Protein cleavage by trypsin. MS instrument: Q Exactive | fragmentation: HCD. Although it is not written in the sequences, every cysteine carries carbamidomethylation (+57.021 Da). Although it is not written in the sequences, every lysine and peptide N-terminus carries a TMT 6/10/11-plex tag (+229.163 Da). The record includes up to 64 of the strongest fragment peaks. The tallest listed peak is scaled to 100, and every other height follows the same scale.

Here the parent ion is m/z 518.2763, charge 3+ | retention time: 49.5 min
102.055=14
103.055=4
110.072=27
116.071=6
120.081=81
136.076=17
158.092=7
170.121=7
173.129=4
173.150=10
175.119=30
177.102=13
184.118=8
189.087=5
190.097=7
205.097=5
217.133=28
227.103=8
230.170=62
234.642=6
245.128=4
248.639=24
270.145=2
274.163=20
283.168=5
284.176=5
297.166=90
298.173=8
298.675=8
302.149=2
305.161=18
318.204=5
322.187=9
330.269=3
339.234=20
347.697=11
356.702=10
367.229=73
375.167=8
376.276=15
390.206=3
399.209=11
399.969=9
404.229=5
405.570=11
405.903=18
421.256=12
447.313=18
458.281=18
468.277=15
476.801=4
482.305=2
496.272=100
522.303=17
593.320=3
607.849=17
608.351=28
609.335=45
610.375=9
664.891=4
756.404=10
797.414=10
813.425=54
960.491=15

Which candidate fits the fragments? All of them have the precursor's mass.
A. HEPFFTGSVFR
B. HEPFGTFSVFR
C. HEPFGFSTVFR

C
Matched fragment ions of the b and y series: 11 for A, 14 for B and 16 for C.

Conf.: almost certain
Matched peaks: 102.06 immonium E, 110.07 immonium H, 120.08 immonium F, 158.09 y1-NH3, 175.12 y1, 177.10 internal FG-CO, 184.12 b1^2, 189.09 internal ST, 205.10 internal FG, 217.13 internal PF-CO, 227.10 internal EP, 230.17 cleaved tag, 245.13 internal PF, 248.64 b2^2, 297.17 b3^2, 302.15 internal PFG, 305.16 y2-NH3, 322.19 y2, 339.23 a1, 367.23 b1, 390.21 b5-H2O^2, 399.21 b5^2, 404.23 y3-NH3, 421.26 y3, 468.28 a2, 496.27 b2, 522.30 y4, 593.32 b3, 609.34 y5, 756.40 y6, 797.41 b5, 813.43 y7, 960.49 y8